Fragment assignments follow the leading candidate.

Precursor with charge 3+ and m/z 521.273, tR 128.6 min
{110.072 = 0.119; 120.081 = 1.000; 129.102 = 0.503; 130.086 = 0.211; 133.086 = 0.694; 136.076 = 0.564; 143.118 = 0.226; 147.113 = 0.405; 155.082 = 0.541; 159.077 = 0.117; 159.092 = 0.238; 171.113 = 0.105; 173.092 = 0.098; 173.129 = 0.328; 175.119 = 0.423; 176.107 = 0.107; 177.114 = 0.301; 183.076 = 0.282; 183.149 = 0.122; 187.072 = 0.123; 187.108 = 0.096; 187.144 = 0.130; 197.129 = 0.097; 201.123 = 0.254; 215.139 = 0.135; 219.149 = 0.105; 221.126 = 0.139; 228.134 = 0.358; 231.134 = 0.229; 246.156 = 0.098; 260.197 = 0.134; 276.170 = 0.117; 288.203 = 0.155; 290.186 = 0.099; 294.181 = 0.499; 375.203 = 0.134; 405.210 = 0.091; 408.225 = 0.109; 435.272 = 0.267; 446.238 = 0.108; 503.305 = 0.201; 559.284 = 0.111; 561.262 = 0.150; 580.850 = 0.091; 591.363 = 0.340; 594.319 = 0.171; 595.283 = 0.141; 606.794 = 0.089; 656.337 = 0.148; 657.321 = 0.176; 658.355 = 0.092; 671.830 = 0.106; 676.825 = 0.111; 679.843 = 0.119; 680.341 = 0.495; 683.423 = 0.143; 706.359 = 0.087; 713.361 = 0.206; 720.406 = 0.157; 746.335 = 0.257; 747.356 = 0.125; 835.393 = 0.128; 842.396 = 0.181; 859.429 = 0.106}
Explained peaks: 175.12 (y1 +R) | 288.20 (y2 +L) | 435.27 (y3 +F) | 591.36 (y5 +GV) | 720.41 (y6 +E) | 171.11 (b1 +[Carbamidomethyl]-L) | 656.34 (b5) | 713.36 (b6 +G) | 842.40 (b7 +E) | 143.12 (a1) | 120.08 (imm F)
Call: [Carbamidomethyl]-LRDVDGEEGVFLR
How sure: 55%
Other contenders: LRDVD[Carbamidomethyl]GEEGVFLR (prob. 10%); LRD[Carbamidomethyl]VDGEEGVFLR (prob. 10%)
The fragments leave the site open.
Neutral mass: 1560.797 Da

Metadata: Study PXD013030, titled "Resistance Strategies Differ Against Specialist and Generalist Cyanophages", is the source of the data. Conditions of this sample: organism: Synechococcus; treatment: cyanophage infection. The peptides come from proteins digested with trypsin. Fragment spectra were generated by HCD and measured on Q Exactive.